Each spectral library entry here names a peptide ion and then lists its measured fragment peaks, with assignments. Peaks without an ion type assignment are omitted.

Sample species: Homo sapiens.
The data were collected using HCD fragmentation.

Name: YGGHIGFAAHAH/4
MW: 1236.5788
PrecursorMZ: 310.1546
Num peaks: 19
110.07 344 imm(H)
120.08 207 imm(F)
136.08 999 imm(Y)
156.08 251 y1
182.59 52 y3^2
209.11 203 y2-H2O
218.11 49 y4^2
227.12 229 y2
252.11 192 internal GGH
253.63 99 y5^2
280.14 171 internal AAH
320.83 129 y9^3
327.16 33 y6^2
355.67 47 y7^2
358.85 133 y11^3
364.18 202 y3
435.21 139 y4
506.25 143 y5
710.34 51 y7
ID confidence: confident